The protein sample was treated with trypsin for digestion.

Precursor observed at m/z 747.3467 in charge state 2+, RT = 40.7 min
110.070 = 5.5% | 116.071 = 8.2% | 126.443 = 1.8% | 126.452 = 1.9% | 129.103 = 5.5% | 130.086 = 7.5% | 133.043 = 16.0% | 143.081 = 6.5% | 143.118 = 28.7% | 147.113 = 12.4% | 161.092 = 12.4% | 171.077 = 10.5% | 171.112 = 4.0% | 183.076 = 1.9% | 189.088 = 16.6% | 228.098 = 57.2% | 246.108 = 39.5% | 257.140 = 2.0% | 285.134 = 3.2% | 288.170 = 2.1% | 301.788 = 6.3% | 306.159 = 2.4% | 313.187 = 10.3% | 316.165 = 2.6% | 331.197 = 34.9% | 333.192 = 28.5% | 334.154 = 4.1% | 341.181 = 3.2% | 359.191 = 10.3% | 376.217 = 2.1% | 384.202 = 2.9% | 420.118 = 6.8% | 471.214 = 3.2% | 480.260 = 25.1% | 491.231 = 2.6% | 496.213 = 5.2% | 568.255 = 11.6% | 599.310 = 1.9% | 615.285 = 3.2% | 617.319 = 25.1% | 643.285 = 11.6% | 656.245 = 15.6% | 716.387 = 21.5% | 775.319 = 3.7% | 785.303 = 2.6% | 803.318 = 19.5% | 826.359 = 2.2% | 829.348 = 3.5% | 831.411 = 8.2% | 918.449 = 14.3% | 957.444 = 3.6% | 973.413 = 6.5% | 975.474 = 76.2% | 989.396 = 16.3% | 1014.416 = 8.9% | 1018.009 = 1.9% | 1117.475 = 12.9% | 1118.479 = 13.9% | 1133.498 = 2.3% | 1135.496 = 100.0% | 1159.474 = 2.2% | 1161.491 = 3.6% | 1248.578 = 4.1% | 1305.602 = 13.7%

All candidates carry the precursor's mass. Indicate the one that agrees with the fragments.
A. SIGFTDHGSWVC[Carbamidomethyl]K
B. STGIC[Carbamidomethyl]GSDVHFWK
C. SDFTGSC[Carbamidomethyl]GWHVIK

Best fit: B
b and y ion matches: 1 for A, 17 for B and 1 for C.

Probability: 99%
Annotation:
110.070 → imm H
129.103 → y1-H2O
130.086 → y1-NH3
133.043 → imm C(cam)
143.118 → GI-CO internal
147.113 → y1
161.092 → a2
171.077 → b2-H2O
171.112 → GI internal
189.088 → b2
228.098 → b3-H2O
246.108 → b3
257.140 → HF-CO internal
285.134 → HF internal
306.159 → FW-CO internal
316.165 → y2-NH3
331.197 → a4
333.192 → y2
334.154 → FW internal
341.181 → b4-H2O
359.191 → b4
384.202 → VHF internal
420.118 → C[Carbamidomethyl]GSD internal
471.214 → HFW internal
480.260 → y3
568.255 → y9^2
599.310 → y4-H2O
617.319 → y4
716.387 → y5
831.411 → y6
918.449 → y7
957.444 → y8-H2O
975.474 → y8
1014.416 → b10
1117.475 → y9-H2O
1118.479 → y9-NH3
1133.498 → a11
1135.496 → y9
1161.491 → b11
1248.578 → y10
1305.602 → y11